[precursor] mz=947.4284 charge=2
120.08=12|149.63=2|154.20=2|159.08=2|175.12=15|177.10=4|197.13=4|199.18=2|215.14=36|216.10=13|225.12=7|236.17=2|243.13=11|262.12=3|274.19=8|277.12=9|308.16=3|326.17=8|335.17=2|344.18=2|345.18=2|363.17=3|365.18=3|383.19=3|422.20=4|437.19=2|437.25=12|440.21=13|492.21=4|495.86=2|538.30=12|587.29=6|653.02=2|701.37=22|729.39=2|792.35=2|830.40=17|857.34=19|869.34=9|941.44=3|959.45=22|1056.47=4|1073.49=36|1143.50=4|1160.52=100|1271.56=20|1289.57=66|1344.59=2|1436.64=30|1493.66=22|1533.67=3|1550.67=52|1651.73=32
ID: ELTGGFESNEEYTYVR
Confidence: almost certain, 99%
Other possibilities: none in contention
Mods: none; Monoisotopic mass: 1892.8428 Da; Explained intensity: 89%; Bond coverage: 14 of 15; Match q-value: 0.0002; Source protein: Uncharacterized protein LOC113501752 (LOC113501752, A0A7E5WDI8); Location: 1177-1192; Protein's organism: Trichoplusia ni
Assigned peaks:
120.08 → Imm-F
159.08 → internal-TG
175.12 → y1
215.14 → a2
216.10 → internal-TGG
225.12 → b2-H2O
243.13 → b2
262.12 → internal-GGF
274.19 → y2
277.12 → internal-FE
326.17 → b3-H2O
344.18 → b3
363.17 → internal-TGGF
383.19 → b4-H2O
437.25 → y3
440.21 → b5-H2O
538.30 → y4
587.29 → b6-H2O
701.37 → y5
830.40 → y6
941.44 → y7-H2O
959.45 → y7
1056.47 → y8-NH3
1073.49 → y8
1143.50 → y9-NH3
1160.52 → y9
1271.56 → y10-H2O
1289.57 → y10
1436.64 → y11
1493.66 → y12
1533.67 → y13-NH3
1550.67 → y13
1651.73 → y14

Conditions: The study's record names Spodoptera frugiperda and Trichoplusia ni. Enzymatic digestion was performed using trypsin. Processing: isotope clusters collapsed and converted to charge 1; other peaks left as measured.